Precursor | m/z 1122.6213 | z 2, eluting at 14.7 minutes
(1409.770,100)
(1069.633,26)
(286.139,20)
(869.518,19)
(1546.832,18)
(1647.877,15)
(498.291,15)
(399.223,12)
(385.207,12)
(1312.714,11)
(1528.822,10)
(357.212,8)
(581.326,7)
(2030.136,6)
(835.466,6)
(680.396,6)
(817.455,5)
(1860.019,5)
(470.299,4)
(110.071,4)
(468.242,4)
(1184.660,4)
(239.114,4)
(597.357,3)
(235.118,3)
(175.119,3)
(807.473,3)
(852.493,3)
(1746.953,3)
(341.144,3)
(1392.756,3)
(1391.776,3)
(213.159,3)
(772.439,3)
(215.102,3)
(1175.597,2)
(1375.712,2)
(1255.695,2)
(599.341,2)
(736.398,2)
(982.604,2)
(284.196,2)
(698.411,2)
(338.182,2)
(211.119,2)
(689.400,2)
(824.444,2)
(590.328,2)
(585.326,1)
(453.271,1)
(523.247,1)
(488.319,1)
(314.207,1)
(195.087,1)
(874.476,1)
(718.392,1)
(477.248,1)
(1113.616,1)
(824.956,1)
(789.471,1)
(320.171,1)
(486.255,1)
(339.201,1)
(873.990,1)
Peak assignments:
ion	m/z
immonium H	110.071
y1+	175.119
TH-CO internal	211.119
VL internal	213.159
b2+	215.102
HP internal	235.118
TH internal	239.114
AVL internal	284.196
b3+	286.139
LVT internal	314.207
VTH-H2O internal	320.171
VTH internal	338.182
PGAD internal	341.144
a4+	357.212
b4+	385.207
DAVL internal	399.223
a5+	470.299
y4+	488.319
b5+	498.291
b6+	597.357
b7-H2O+	680.396
b7+	698.411
a8+	807.473
b8-H2O+	817.455
y16++	824.444
b8+	835.466
y8-NH3+	852.493
y8+	869.518
y9+	982.604
y10+	1069.633
precursor-H2O++	1113.616
b12+	1175.597
y11+	1184.660
y12+	1255.695
y13+	1312.714
b14+	1375.712
y14-H2O+	1391.776
y14-NH3+	1392.756
y14+	1409.770
y15-H2O+	1528.822
y15+	1546.832
y16+	1647.877
y17+	1746.953
y18+	1860.019
y20+	2030.136
Candidate sequences:
  VDAVLVTHPGADSLPGLNSLLR (prob. 99%)
Mods: none
Formula: C99H166N28O31
Explained intensity: 91%
Neutral mass: 2243.228 Da
Residues the ladder does not order: V1-D2, P15-N18, S19-L21

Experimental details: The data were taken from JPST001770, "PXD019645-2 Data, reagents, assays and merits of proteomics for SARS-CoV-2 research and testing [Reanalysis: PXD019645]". Proteins were digested with trypsin. Instrument used: Orbitrap Fusion Lumos.